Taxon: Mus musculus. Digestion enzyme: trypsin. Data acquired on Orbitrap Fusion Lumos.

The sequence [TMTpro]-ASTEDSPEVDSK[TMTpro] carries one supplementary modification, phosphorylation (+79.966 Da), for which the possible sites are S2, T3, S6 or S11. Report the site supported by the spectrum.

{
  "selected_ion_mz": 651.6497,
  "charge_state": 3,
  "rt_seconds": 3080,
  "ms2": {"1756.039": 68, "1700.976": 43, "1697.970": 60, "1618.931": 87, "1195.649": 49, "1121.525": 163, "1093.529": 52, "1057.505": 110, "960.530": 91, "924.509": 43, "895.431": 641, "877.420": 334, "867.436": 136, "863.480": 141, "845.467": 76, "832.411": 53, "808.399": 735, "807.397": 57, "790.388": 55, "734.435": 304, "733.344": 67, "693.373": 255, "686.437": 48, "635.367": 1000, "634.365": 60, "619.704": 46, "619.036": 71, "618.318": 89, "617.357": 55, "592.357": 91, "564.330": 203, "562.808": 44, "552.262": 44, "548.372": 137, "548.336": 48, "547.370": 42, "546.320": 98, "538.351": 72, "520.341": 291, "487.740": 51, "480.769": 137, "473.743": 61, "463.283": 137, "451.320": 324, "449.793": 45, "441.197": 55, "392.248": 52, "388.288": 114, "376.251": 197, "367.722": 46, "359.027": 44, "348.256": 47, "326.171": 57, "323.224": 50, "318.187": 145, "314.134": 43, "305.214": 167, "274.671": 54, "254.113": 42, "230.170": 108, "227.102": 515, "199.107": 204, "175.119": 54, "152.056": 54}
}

When tested against y2 at 618.318, b6 at 895.431 and b8 at 1121.525, the placement at S11 holds and the placement at S6 does not. b4 at 693.373, b5 at 808.399 and b6 at 895.431 will fit S11 but will not fit T3. On the basis of b4 at 693.373, b5 at 808.399 and b6 at 895.431, the site that fits is S11, not S2. S11 is the modified position, so the peptide reads [TMTpro]-ASTEDSPEVDS[Phospho]K[TMTpro].

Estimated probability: 0.99
Annotation: 451.320 is y1, 618.318 is y2, 733.344 is y3, 832.411 is y4, 376.251 is b1, 463.283 is b2, 564.330 is b3, 693.373 is b4, 808.399 is b5, 895.431 is b6, 1121.525 is b8, 520.341 is y2-H3PO4, 635.367 is y3-H3PO4, 318.187 is y3-H3PO4++, 734.435 is y4-H3PO4, 367.722 is y4-H3PO4++, 863.480 is y5-H3PO4, 960.530 is y6-H3PO4, 480.769 is y6-H3PO4++, 546.320 is b3-H2O, 790.388 is b5-H2O, 877.420 is b6-H2O, 348.256 is a1, 867.436 is a6, 1093.529 is a8, 199.107 is int(PE-CO), 227.102 is int(PE), 314.134 is int(SPE), 326.171 is int(PEV), 441.197 is int(PEVD), 305.214 is whole tag